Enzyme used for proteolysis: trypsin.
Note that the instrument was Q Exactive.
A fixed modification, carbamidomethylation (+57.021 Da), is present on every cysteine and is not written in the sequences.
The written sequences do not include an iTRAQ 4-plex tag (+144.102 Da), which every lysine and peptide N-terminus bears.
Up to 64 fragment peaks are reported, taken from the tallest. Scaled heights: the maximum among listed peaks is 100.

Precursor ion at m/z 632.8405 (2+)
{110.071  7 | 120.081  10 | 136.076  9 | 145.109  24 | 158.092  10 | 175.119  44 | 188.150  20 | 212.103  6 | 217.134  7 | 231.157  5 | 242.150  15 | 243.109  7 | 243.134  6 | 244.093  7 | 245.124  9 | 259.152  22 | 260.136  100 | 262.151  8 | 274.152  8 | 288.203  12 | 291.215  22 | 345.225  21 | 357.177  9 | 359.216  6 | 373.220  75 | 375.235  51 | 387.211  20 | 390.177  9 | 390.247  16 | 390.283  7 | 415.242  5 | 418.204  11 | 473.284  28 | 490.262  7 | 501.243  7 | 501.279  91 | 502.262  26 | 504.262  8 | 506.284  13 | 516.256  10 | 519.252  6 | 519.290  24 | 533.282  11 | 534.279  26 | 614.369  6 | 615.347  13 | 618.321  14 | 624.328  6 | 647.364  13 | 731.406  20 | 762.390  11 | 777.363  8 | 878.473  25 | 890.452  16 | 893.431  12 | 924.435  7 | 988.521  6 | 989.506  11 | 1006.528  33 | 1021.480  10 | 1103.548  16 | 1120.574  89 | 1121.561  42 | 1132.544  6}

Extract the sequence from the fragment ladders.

The neutral mass calculated from the precursor m/z 632.8405 and charge 2+ is 1263.666 Da.

From the C-terminus, the y series, with water plus one proton (19.018) as its origin:
y1 175.119: +156.101 = R
y2 262.151: +87.032 = S
y3 375.235: +113.084 = L/I
y4 490.262: +115.027 = D
y5 618.321: +128.059 = Q
y6 731.406: +113.085 = L/I
y7 878.473: +147.067 = F
y8 1006.528: +128.055 = Q
Subtract the last y ion from the whole peptide (MH+): 258.15 = N with the terminal +144.10

b series, N-terminal residue first, counted from a proton (1.007):
b1 259.152: +258.145 = N with the terminal +144.10
b2 387.211: +128.059 = Q
b3 534.279: +147.068 = F
b4 647.364: +113.085 = L/I
b6 890.452: +243.088 = a mass that would fit D + Q, or E + N, or G + W
Beyond the last b ion, up to the whole peptide (MH+, less water): 356.21 = an open gap

Spectrum assigned to NQFIQDISR (calc. 1263.669 Da). Caveat: nothing in these steps tells L from I.

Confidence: high, 99%
Assignments: 120.08 [imm. F], 145.11 [whole tag], 158.09 [y1-NH3], 175.12 [y1], 231.16 [a1], 245.12 [y2-NH3], 259.15 [b1], 262.15 [y2], 357.18 [int(IQD)], 359.22 [a2], 375.24 [y3], 387.21 [b2], 490.26 [y4], 506.28 [a3], 534.28 [b3], 618.32 [y5], 624.33 [prec-NH3^2], 647.36 [b4], 731.41 [y6], 878.47 [y7], 890.45 [b6], 988.52 [y8-H2O], 989.51 [y8-NH3], 1006.53 [y8]